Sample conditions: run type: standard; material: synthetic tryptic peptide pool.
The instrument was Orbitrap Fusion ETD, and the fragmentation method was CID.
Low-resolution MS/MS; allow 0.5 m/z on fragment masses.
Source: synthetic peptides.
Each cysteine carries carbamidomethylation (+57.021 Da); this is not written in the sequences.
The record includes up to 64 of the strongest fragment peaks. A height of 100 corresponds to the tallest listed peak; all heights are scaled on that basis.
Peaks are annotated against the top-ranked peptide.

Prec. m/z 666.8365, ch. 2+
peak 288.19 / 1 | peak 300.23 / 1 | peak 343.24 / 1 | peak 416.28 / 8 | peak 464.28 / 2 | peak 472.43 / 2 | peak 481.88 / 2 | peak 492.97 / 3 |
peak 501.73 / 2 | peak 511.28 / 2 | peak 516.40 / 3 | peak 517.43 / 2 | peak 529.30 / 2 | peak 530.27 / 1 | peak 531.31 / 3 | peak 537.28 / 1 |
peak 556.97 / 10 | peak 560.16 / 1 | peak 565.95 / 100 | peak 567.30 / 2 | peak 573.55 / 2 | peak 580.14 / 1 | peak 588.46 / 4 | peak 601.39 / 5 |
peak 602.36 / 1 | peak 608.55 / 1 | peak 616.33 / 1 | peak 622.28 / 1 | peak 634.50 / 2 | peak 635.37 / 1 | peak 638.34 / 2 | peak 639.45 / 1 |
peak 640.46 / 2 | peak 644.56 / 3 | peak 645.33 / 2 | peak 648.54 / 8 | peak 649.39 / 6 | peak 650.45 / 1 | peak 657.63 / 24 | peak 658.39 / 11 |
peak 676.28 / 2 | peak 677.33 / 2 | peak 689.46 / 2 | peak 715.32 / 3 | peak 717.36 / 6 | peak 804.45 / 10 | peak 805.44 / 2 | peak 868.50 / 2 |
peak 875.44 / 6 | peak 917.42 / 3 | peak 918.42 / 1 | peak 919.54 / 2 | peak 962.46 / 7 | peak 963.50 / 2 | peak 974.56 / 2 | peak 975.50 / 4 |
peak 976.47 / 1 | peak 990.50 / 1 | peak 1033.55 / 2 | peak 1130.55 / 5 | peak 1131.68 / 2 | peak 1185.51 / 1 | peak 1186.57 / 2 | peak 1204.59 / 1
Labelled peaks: y(3) (416.28), y(9)++ (481.88), y(4) (531.31), y(11)-H2O++ (556.97), y(11)++ (565.95), y(12)++ (601.39), precursor-H2O++ (657.63), y(6) (717.36), y(7) (804.45), y(7) 13C (805.44), y(8) (875.44), b(10) (917.42), b(10) 13C (918.42), y(9) (962.46), y(9) 13C (963.50), y(10) (1033.55), y(11) (1130.55), y(11) 13C (1131.68)
Proposed sequence: MAPASASGEDLRK [0.99]
Modifications: none; Chemical formula: C54H93N17O20S; Mass error: +6.1 ppm; Bonds covered: 9 of 12; Observed mass: 1331.658 Da; Residues whose order the peaks leave open: G8-E9, L11-K13